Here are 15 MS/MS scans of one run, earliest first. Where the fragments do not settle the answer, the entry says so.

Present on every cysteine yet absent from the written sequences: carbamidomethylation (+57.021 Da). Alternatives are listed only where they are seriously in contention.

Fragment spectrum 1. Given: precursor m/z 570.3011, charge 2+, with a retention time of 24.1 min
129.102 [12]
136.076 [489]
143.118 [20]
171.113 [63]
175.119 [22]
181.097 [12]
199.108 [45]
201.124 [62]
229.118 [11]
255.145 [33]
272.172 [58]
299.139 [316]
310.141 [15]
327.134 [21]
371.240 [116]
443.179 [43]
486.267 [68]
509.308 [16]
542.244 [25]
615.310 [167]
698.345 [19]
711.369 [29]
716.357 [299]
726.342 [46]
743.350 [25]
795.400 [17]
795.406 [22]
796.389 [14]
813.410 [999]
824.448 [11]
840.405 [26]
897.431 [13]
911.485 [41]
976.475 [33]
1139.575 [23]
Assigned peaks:
129.102,y1-H2O
136.076,Imm-Y
201.124,a2
229.118,b2
509.308,y4
711.369,y6
824.448,y7
911.485,y8
976.475,b9-NH3
ID: DISLSDYK[+14.0157]GK 30%; or DISLSDYKGK[+14.0157] 5%; or another sequence or form 65%
Too few site-determining ions to place the modification firmly.

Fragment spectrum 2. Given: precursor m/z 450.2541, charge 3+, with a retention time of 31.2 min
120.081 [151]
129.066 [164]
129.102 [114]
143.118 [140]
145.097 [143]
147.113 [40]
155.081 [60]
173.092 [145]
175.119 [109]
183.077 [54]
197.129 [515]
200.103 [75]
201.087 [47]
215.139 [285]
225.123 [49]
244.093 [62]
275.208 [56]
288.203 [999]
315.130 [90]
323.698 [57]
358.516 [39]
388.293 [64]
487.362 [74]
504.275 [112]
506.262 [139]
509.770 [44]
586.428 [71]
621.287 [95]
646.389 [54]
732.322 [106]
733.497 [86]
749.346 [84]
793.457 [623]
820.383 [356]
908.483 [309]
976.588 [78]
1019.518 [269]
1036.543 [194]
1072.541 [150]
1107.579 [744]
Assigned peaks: none made
ID: none found

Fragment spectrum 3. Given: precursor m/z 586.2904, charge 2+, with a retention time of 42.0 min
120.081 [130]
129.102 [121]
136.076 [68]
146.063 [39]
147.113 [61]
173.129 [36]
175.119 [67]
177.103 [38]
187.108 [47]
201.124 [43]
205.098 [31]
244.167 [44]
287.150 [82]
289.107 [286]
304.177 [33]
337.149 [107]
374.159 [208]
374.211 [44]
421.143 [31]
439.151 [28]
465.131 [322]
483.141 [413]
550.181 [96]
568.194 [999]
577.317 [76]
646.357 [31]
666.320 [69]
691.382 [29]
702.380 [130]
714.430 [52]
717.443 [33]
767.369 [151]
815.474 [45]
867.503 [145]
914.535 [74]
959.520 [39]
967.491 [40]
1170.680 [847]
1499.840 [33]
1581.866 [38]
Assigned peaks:
120.081,Imm-F
175.119,y1
177.103,a2
205.098,b2
666.320,y6
767.369,y7
967.491,y9
ID: GFSITGGEFTR 65%; or another sequence or form 35%

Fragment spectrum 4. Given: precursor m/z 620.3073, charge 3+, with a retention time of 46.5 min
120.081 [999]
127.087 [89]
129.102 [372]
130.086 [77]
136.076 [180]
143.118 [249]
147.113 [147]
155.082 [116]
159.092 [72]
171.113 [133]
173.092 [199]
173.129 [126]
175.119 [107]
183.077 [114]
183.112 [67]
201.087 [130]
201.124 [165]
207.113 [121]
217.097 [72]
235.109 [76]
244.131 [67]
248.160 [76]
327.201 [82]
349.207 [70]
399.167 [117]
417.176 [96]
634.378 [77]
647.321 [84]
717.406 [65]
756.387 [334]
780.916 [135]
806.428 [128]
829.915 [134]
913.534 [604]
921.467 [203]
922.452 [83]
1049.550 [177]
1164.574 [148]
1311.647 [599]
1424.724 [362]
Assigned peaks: none made
ID: none found

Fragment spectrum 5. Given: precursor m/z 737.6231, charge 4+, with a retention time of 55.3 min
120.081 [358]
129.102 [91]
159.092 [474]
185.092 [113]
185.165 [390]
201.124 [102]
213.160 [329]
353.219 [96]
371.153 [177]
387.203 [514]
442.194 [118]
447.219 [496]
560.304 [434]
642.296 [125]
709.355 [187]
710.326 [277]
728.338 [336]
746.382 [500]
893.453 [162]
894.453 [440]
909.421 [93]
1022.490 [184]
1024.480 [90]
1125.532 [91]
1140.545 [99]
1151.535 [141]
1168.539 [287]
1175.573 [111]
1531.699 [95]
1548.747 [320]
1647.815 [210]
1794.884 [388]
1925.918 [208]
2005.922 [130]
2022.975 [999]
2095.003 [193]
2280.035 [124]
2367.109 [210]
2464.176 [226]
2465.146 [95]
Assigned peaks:
120.081,Imm-F
129.102,y1-H2O
185.092,int PS
185.165,a2
201.124,int IS
213.160,b2
371.153,int PSAD
387.203,int VMGV
442.194,int PSADA
709.355,y12 2+
1140.545,y20 2+
1548.747,y13
1647.815,y14
1794.884,y15
1925.918,y16
2022.975,y17
2367.109,y21
2464.176,y22
ID: VIISAPSADAPMFVMGVNHEK[+14.0157]YDNSLK 25%; or VIISAPSADAPMFVMGVNHE[+14.0157]KYDNSLK 5%; or VIISAPSADAPMFVMGVNHEKYD[+14.0157]NSLK 5%; or another sequence or form 65%
Too few site-determining ions to place the modification firmly.

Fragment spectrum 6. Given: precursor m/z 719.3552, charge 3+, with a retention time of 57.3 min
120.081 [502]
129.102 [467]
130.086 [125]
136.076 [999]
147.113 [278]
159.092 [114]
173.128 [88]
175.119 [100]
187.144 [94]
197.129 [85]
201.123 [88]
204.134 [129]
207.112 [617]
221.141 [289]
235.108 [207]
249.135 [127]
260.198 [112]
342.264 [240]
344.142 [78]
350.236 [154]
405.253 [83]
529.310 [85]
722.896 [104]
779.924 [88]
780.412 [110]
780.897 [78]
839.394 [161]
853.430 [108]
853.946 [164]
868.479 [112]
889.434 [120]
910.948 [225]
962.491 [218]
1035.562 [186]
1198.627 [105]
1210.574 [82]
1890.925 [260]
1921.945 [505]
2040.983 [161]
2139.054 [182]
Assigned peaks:
120.081,Imm-F
129.102,y1-H2O
130.086,y1-NH3
136.076,Imm-Y
147.113,y1
207.112,a2
235.108,b2
260.198,y2
722.896,y13 2+
780.412,y14 2+
853.946,y15 2+
910.948,y16 2+
1921.945,y17
ID: AYTNFDAERDALN[+0.9840]IETAIK 75%; or another sequence or form 25%

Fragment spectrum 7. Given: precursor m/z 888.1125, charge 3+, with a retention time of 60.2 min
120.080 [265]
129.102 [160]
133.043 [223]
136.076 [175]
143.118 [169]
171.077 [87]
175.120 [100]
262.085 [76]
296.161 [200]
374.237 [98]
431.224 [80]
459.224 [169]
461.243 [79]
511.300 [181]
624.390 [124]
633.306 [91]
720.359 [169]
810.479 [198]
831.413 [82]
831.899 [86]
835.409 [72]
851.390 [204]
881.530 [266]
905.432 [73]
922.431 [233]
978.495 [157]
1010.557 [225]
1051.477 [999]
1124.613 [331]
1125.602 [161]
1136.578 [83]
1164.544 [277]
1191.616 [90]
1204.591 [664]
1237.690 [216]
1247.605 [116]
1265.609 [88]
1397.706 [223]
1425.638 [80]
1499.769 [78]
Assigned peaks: none made
ID: not identified

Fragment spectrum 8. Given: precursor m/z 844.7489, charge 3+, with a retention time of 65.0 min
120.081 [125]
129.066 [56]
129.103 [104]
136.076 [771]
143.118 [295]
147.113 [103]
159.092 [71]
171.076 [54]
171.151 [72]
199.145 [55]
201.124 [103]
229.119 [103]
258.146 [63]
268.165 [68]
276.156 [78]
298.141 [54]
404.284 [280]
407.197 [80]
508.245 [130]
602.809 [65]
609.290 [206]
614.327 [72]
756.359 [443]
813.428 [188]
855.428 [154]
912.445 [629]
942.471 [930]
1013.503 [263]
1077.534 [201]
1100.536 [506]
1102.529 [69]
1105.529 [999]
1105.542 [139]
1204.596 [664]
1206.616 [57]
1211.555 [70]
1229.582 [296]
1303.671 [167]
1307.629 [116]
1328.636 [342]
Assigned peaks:
120.081,Imm-F
129.066,int AG
129.103,y1-H2O
136.076,Imm-Y
147.113,y1
159.092,Imm-W
171.151,int VV-CO
199.145,int VV
201.124,int VE-CO
229.119,int VE
258.146,y2-H2O
276.156,y2
407.197,y3
508.245,y4
602.809,b11 2+
609.290,y5
614.327,b5
756.359,y6
813.428,b8
855.428,y7
912.445,y8
942.471,b9
1013.503,y9
1077.534,a10
1100.536,y10
1105.529,b10
1204.596,b11
1211.555,y11-H2O
1229.582,y11
1303.671,b12
1328.636,y12
ID: IK[+14.0157]WGDAGAEYVVESTGVFTTMEK 70%; or IKWGD[+14.0157]AGAEYVVESTGVFTTMEK 15%; or another sequence or form 15%
Too few site-determining ions to place the modification firmly.

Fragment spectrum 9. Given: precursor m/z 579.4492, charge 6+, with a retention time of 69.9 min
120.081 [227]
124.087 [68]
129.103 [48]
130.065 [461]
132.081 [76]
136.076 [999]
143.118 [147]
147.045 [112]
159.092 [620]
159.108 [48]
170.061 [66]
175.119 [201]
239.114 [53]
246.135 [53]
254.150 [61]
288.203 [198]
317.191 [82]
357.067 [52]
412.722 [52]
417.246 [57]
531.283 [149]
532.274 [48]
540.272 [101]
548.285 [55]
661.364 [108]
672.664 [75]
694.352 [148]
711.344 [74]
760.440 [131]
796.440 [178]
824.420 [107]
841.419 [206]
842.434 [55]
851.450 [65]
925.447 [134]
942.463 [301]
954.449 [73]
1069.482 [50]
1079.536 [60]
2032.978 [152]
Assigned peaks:
120.081,Imm-F
136.076,Imm-Y
159.092,Imm-W
175.119,y1
239.114,int HT
288.203,y2
412.722,b7 2+
417.246,y3
531.283,y4
540.272,y8 2+
548.285,int PIE[+14.0157]HG
661.364,int PIE[+14.0157]HGI
694.352,y5
711.344,b6
796.440,a7
824.420,b7
841.419,y6
925.447,y7-NH3
942.463,y7
1079.536,y8
ID: YPIE[+14.0157]HGIITNWDDMEKIWHHTFYNELR 35%; or another sequence or form 65%

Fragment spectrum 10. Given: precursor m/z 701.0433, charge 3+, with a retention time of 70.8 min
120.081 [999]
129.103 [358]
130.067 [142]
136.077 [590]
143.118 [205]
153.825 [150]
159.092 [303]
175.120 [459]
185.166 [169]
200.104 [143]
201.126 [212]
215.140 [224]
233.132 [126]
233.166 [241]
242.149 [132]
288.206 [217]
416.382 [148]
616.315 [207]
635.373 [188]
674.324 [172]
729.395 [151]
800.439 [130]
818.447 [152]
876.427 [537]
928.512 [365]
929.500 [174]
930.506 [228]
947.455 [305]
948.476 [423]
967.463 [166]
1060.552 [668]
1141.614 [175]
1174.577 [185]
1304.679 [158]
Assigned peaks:
175.120,y1
242.149,int GIA
288.206,y2
616.315,b6
729.395,b7
800.439,b8
876.427,y7
947.455,y8
1060.552,y9
ID: EK[+14.0157]MVGGIAQIIAAQEEMLR 30%; or E[+14.0157]KMVGGIAQIIAAQEEMLR 10%; or another sequence or form 60%
Too few site-determining ions to place the modification firmly.

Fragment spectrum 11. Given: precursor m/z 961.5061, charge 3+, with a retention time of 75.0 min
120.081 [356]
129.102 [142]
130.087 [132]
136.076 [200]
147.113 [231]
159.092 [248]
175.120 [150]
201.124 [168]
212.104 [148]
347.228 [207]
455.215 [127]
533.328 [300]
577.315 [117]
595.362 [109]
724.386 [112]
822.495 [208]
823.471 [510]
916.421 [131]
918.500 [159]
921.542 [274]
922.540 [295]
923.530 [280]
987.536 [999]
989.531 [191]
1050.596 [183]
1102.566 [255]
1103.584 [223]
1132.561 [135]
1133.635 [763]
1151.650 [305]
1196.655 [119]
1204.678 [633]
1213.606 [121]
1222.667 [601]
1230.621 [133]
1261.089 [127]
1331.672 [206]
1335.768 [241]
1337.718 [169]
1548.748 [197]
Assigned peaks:
129.102,y1-H2O
130.087,y1-NH3
147.113,y1
175.120,b3-H2O 2+
201.124,int LS
347.228,y3
455.215,int PEEV
533.328,y5
595.362,b5
823.471,b7
922.540,b8
987.536,y9
1050.596,b9
1102.566,y10
1133.635,b10-H2O
1151.650,b10
1204.678,b11-H2O
1213.606,y11-NH3
1222.667,b11
1230.621,y11
1331.672,y12
1335.768,b12
ID: RPLIDQ[+0.9840]VVQTALSETQDPEEVSVTVK 90%

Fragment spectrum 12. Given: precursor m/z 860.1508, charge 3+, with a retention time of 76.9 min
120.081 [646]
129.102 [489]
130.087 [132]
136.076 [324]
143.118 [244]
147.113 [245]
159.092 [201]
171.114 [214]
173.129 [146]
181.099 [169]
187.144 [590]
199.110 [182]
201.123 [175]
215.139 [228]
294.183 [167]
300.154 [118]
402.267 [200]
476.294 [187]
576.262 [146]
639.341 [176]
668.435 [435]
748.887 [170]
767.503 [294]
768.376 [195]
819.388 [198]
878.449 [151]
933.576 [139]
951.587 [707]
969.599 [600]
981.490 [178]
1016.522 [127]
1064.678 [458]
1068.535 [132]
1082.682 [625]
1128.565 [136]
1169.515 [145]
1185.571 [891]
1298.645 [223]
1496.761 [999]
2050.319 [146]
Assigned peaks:
120.081,Imm-F
129.102,y1-H2O
130.087,y1-NH3
136.076,Imm-Y
143.118,int LG-CO
147.113,y1
171.114,int LG
173.129,int VT-CO
181.099,int PT-H2O
187.144,int TI-CO
199.110,int PT
201.123,int VT
215.139,int TI
300.154,int LGE
476.294,b9-H2O 2+
639.341,y5
668.435,b6
748.887,y13 2+
767.503,b7
768.376,y6
951.587,b9-H2O
969.599,b9
981.490,y8
1064.678,b10-H2O
1082.682,b10
1128.565,y9
1185.571,y10
1298.645,y11
1496.761,y13
ID: LK[+14.0157]LGEIVTTIPTIGFNVETVEYK 65%; or LKLGE[+14.0157]IVTTIPTIGFNVETVEYK 20%; or another sequence or form 15%
Too few site-determining ions to place the modification firmly.

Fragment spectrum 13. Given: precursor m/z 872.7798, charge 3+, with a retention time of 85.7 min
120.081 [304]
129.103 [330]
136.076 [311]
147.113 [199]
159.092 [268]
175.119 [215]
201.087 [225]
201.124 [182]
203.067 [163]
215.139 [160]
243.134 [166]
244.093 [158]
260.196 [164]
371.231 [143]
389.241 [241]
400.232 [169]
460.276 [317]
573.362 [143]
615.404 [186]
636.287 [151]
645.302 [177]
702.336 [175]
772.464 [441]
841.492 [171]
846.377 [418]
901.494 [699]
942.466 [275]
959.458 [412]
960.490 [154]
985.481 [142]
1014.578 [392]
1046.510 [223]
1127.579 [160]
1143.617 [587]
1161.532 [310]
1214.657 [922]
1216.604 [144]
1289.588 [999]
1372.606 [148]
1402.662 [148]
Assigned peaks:
129.103,y1-H2O
147.113,y1
201.087,int AE
201.124,int LS
203.067,int DS
215.139,int LE-CO
243.134,int LE
244.093,int DQ
260.196,y2
371.231,b3
389.241,y3
460.276,y4
573.362,y5
636.287,b12-H2O 2+
645.302,b12 2+
772.464,y7
846.377,b8
901.494,y8
959.458,b9
1014.578,y9
1046.510,b10
1143.617,y10
1161.532,b11
1214.657,y11
1289.588,b12
1402.662,b13
ID: KLEGDSTDLSDQIAELQ[+0.9840]AQIAELK 98%

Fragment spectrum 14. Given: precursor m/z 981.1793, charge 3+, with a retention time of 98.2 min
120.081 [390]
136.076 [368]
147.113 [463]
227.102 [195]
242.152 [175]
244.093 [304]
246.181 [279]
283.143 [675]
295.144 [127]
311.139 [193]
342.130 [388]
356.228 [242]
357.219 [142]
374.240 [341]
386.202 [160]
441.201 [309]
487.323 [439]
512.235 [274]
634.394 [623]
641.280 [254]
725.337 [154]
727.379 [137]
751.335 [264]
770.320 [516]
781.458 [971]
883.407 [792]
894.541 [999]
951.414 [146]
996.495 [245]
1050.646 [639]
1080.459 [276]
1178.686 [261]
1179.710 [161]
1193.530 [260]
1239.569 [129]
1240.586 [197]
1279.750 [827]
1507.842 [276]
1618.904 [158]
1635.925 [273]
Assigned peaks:
120.081,Imm-F
136.076,Imm-Y
147.113,y1
227.102,int PE
242.152,int IQ
244.093,int QD
246.181,y2
283.143,a2
295.144,int FF
311.139,b2
342.130,int PED
356.228,y3-H2O
357.219,y3-NH3
374.240,y3
386.202,int TQK[+27.9949]
441.201,int PEDV
487.323,y4
512.235,int PEDVA
634.394,y5
641.280,int PEDVAE
751.335,b6
781.458,y6
894.541,y7
951.414,b8
1050.646,y8
1080.459,b9
1178.686,y9
1193.530,b10
1279.750,y10
1507.842,y12
1618.904,y13-NH3
1635.925,y13
ID: FYPEDVAEELIQDITQK[+27.9949]LFFLQVK 90%

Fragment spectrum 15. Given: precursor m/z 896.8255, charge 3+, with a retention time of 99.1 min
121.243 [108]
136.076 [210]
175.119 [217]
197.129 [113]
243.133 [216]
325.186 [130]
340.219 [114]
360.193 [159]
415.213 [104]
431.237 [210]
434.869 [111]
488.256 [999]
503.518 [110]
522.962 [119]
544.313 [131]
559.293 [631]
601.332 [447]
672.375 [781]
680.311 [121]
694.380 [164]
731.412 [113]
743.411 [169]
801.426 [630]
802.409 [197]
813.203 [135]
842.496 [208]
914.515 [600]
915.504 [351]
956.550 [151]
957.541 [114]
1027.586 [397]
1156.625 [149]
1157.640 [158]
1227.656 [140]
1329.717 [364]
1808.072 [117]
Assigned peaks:
136.076,Imm-Y
175.119,y1
197.129,int PV
243.133,int LE
325.186,b4
360.193,int PVY
431.237,y4
488.256,b5
544.313,int PVYLA
559.293,y6
601.332,b6
672.375,b7
743.411,b8
801.426,y8
914.515,y9
915.504,y17-NH3 2+
1027.586,y10
1156.625,y11
1227.656,y12
ID: GAPVYLAAVLEYLTAEILELAGNAAR 99%

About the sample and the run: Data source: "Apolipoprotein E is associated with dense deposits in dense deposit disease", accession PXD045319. Sample source (organism): Homo sapiens. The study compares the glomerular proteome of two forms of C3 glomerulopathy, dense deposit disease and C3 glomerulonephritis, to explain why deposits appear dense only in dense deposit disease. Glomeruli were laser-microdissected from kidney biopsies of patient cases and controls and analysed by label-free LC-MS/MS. Experimental condition: material: laser-microdissected glomeruli (FFPE kidney biopsy). Proteolytic enzyme: trypsin.